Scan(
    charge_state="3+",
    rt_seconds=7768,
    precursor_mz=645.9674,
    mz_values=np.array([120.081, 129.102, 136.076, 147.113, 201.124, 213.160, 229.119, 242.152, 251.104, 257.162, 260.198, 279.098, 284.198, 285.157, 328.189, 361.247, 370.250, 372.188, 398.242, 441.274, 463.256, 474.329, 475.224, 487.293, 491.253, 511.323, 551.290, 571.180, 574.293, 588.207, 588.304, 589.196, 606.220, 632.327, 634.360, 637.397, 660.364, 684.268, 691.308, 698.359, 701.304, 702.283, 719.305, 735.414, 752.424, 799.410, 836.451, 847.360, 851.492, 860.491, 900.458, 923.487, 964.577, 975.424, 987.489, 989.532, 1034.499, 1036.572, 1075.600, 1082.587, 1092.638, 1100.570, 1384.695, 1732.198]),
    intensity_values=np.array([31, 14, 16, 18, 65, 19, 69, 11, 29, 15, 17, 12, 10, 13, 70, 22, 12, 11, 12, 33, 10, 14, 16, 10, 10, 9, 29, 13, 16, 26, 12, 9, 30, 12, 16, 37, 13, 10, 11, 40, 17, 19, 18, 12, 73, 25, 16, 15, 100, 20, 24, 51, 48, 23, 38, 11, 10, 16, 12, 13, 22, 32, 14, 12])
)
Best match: DYFSEFISDSLEIENK
Reliability: 90%
Bond coverage: 5 of 15
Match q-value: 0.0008
Stretches of unproven order: D1-Y2, F3-F6, S8-L11, E12-N15
Ion assignments:
mz,ion
120.081,imm(F)
251.104,a2
147.113,y1
574.293,y10++
136.076,imm(Y)
129.102,y1-H2O
279.098,b2
632.327,y5
372.188,y3-H2O
1034.499,y9

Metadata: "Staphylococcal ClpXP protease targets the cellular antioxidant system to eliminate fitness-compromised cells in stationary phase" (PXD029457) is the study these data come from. Sample origin: Staphylococcus aureus. The digest was prepared with trypsin. The instrument used was Orbitrap Fusion Lumos.